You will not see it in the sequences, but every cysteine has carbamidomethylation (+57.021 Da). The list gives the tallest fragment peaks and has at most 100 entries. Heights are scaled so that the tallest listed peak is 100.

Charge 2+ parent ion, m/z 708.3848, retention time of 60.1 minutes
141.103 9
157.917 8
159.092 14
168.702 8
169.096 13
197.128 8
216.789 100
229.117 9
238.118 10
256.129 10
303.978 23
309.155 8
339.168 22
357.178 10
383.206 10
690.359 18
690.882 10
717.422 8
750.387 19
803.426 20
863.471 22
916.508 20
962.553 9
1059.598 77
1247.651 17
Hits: {"PASTPVIFSGGQVR": "90%"}
Formula: C63H102N18O19 | Monoisotopic mass: 1414.7569 Da | Precursor mass error: -1.3 ppm | Share of listed intensity explained: 47% | Backbone bonds with an ion: 6 of 13 | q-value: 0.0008 | Species: Danio rerio | Precursor neutral mass: 1414.755 Da | Order not shown by the fragments: P1-A2, F8-R14
What each peak is: 1059.598 [y10+], 339.168 [b4-H2O+], 863.471 [y8+], 750.387 [y7+], 1247.651 [y12+], 169.096 [b2+], 256.129 [b3+], 238.118 [b3-H2O+], 357.178 [b4+], 141.103 [a2+], 962.553 [y9+], 197.128 [int. PV]

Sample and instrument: The sample under study is from Danio rerio. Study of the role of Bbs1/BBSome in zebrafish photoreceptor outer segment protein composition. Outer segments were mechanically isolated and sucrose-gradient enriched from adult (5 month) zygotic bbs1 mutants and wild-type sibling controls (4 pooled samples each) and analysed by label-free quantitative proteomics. Sample conditions: material: photoreceptor outer segments (retina); genotype: wild type sibling; time: adult, 5 months; extract: sucrose gradient enriched outer segments. The digestion used trypsin. Precursors were fragmented using HCD; instrument: Q Exactive HF.